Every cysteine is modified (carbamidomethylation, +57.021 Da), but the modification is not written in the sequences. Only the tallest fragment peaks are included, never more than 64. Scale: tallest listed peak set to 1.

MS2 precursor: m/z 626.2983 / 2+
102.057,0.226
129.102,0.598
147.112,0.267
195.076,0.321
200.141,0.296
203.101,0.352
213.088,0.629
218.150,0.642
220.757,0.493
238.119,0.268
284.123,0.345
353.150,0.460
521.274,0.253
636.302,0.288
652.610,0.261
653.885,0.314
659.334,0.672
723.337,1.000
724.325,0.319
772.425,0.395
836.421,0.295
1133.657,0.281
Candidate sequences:
1. ETANLSDM[+15.9949]GVAK (99%)
Modifications: oxidation on M8
Elemental formula: C50H86N14O21S
Calculated mass: 1250.5813 Da
Precursor mass error: +0.6 ppm
Bonds covered: 6 of 11
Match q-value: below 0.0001
Observed mass: 1250.582 Da
Identified fragments: {"y1 +K": 147.11, "y2 +A": 218.15, "y5 +M[+15.9949]GV": 521.27, "y6 +D": 636.30, "y7 +S": 723.34, "y8 +L": 836.42, "y1-18": 129.10, "y2-18": 200.14, "y7-64": 659.33, "y8-64": 772.43, "b2-18": 213.09, "b3-18": 284.12, "a2": 203.10}

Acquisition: Species in the dataset: Streptococcus pneumoniae TIGR4 and Streptococcus pneumoniae D39. The peptides come from proteins digested with trypsin. Instrument = Q Exactive HF.